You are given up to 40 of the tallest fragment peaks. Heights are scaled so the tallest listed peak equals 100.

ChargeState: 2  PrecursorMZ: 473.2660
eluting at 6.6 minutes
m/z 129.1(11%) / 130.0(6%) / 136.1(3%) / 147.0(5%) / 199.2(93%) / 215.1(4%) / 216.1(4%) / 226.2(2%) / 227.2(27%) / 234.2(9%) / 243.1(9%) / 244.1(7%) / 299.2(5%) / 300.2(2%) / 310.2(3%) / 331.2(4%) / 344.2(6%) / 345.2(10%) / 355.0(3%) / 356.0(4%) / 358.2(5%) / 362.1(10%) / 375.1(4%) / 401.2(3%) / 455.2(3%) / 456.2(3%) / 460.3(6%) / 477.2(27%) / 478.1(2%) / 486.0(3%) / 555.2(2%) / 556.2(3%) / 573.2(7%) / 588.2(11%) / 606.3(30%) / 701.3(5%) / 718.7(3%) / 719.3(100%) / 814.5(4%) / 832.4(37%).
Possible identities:
- ILLEDQSK	0.99
PTMs: none; Formula: C41H72N10O15; Calculated monoisotopic mass: 944.5179 Da; Error: -0.4 ppm; Intensity explained: 80%; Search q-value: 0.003; Neutral mass: 944.517 Da; Residues the ladder does not order: none
Peaks accounted for: y1 = 147.0, y2 = 234.2, y3 = 362.1, y4 = 477.2, y5 = 606.3, y6 = 719.3, y7 = 832.4, b2 = 227.2, y1-H2O = 129.1, y3-H2O = 344.2, y3-NH3 = 345.2, y5-H2O = 588.2, y6-H2O = 701.3, y7-H2O = 814.5, a2 = 199.2, y4 isotope = 478.1

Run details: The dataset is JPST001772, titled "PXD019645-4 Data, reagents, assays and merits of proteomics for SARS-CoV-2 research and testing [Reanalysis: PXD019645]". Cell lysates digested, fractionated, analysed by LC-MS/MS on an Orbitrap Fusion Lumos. Cleavage enzyme: trypsin. Mass spectrometer used: Orbitrap Fusion Lumos. Expect fragment mass errors of up to 0.5 m/z.